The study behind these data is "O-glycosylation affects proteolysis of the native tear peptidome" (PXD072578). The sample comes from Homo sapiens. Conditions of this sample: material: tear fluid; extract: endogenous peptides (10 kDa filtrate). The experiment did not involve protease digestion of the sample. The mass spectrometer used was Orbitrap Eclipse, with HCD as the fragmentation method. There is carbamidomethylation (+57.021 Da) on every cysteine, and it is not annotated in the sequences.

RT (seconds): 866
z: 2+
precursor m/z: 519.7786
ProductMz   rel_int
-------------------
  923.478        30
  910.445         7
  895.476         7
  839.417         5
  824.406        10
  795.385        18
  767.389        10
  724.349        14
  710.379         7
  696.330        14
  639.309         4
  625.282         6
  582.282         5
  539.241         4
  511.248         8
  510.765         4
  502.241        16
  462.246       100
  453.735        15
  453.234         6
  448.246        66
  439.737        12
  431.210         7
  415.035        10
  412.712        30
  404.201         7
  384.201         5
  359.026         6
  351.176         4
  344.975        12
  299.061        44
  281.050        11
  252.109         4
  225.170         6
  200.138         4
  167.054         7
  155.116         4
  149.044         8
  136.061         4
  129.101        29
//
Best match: KAGKGMHGGVP [confident, 99%]
Modified residues: none
Precursor error: -1.3 ppm
Bond coverage: 6 of 10
Source protein: Extracellular glycoprotein lacritin (LACRT, Q9GZZ8)
Residues: 101-111
Taxon: Homo sapiens
Fragment assignments: 200.138 -> b2; 252.109 -> HGG internal; 351.176 -> HGGV internal; 384.201 -> b8 2+; 404.201 -> b9-NH3 2+; 412.712 -> b9 2+; 453.234 -> b10-H2O 2+; 453.735 -> b10-NH3 2+; 462.246 -> b10 2+; 510.765 -> precursor-H2O 2+; 710.379 -> b7; 767.389 -> b8; 824.406 -> b9; 839.417 -> y9; 910.445 -> y10; 923.478 -> b10